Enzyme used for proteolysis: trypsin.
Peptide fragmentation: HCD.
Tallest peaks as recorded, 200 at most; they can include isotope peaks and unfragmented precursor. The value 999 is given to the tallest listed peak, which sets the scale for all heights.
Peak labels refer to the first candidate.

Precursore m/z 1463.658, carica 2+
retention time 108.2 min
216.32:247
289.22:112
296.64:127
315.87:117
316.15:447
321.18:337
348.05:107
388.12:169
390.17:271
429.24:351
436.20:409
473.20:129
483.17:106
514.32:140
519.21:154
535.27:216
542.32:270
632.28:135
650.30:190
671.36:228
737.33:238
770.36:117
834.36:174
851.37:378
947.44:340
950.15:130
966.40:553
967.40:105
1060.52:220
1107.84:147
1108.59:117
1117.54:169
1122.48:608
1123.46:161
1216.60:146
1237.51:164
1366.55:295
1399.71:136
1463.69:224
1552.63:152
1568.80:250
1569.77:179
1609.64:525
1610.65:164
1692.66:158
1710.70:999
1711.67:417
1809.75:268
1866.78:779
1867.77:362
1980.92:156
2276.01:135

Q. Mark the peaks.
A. 321.18 -> y3 +SSK; 436.20 -> y4 +D; 535.27 -> y5 +V; 650.30 -> y6 +D; 737.33 -> y7 +S; 851.37 -> y8 +N; 966.40 -> y9 +D; 1122.48 -> y11 +GV; 1237.51 -> y12 +D; 1366.55 -> y13 +E; 1552.63 -> y15 +GE; 1609.64 -> y16 +G; 1710.70 -> y17 +T; 1809.75 -> y18 +V; 1866.78 -> y19 +G; 316.15 -> b3 +SDI; 429.24 -> b4 +L; 542.32 -> b5 +L; 671.36 -> b6 +E; 947.44 -> b8 +M[+15.9949]E; 1060.52 -> b9 +L; 1117.54 -> b10 +G; 1216.60 -> b11 +V; 632.28 -> y6-H2O; 834.36 -> y8-NH3; 1692.66 -> y17-H2O; 514.32 -> a5; 390.17 -> LEM[+15.9949] internal; 519.21 -> LEM[+15.9949]E internal; 967.40 -> y9 iso1; 1610.65 -> y16 iso1; 1867.77 -> y19 iso1

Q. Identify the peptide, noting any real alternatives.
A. SDILLEM[+15.9949]ELGVTGGEEDGVDNSDVDSSK
Estimated confidence: 99%

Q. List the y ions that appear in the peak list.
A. y3, y4, y5, y6, y7, y8, y9, y11, y12, y13, y15, y16, y17, y18 and y19.

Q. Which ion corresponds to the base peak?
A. The peak at m/z 1710.70 is y17: the last 17 residues (TGGEEDGVDNSDVDSSK), charge 1+.

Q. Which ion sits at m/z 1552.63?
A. That's y15 at m/z 1552.63, in other words the last 15 residues (GEEDGVDNSDVDSSK), charge 1+.

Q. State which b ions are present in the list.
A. b3, b4, b5, b6, b8, b9, b10 and b11.